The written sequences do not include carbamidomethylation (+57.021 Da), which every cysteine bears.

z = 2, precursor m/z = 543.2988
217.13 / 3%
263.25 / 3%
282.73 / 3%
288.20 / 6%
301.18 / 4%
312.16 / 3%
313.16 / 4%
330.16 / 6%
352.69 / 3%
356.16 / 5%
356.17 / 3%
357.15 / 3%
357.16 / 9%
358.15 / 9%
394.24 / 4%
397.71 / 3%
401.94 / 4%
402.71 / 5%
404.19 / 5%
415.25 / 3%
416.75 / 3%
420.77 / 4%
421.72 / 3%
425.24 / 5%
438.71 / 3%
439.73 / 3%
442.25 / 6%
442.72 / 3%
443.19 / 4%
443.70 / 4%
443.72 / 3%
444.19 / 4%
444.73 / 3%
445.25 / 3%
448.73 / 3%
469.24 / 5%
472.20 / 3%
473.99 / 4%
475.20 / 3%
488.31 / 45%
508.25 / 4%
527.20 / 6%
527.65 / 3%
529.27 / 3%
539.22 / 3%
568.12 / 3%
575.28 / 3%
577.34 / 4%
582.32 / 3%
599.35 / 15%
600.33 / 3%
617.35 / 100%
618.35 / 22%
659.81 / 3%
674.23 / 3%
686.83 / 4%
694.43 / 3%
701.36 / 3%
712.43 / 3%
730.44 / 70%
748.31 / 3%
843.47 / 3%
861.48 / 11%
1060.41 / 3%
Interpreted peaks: 288.20 (y2 +IR); 488.31 (y4 +SI); 617.35 (y5 +E); 730.44 (y6 +L); 861.48 (y7 +M); 356.16 (b3 +[Gln->pyro-Glu]-QLM); 469.24 (b4 +L); 599.35 (y5-H2O); 600.33 (y5-NH3); 712.43 (y6-H2O); 843.47 (y7-H2O)
Best match: [Gln->pyro-Glu]-QLMLESIIR, confident
Chemical formula: C48H84N12O14S
Precursor mass error: -11.1 ppm
Cleavages seen: 5 of 8
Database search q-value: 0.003
Precursor neutral mass: 1084.583 Da
Order not shown by the fragments: Q1-L2, S6-I7, I8-R9

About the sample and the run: Conditions of this sample: organism: Macaca fascicularis; material: sperm. The enzyme used for digestion was trypsin. Tandem mass spectra were obtained on timsTOF Pro.